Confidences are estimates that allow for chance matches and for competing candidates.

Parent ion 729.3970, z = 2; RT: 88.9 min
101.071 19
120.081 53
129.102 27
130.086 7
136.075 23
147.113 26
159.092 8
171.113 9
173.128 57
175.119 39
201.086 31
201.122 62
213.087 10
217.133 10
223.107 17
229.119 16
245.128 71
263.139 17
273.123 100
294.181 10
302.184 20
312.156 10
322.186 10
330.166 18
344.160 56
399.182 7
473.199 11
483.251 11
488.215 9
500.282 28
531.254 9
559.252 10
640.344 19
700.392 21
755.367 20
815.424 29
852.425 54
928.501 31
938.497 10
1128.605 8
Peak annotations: y1 +R at 175.119; y4 +PVE at 500.282; y6 +TV at 700.392; y7 +D at 815.424; y8 +L at 928.501; y10 +SL at 1128.605; b2 +SI at 201.122; b3 +E at 330.166; y4-NH3 at 483.251; b3-H2O at 312.156; b4-H2O at 399.182; a2 at 173.128
Best match: SIESLLDTVPVER (confidence 0.99)
Mods: none | Molecular formula: C63H108N16O23 | Error: +1.5 ppm | Explained intensity: 32% | Bond coverage: 7 of 12 | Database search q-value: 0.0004 | Observed mass: 1456.779 Da

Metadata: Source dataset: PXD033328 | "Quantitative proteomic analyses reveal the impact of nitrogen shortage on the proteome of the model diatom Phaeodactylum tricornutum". Species: Phaeodactylum tricornutum. The study provides a reference proteome of the model diatom Phaeodactylum tricornutum under nitrogen shortage. Cells were grown for 7 days in triplicate flasks in nitrogen-rich (10N10P) or nitrate-free (00N10P) artificial seawater medium, and proteomes were compared by label-free quantitative proteomics. Conditions of this sample: strain: Pt1 CCMP2561; material: cells; time: 7 days. Protein digestion was performed with trypsin. Instrument used: Q Exactive HF. Fragmentation used: HCD.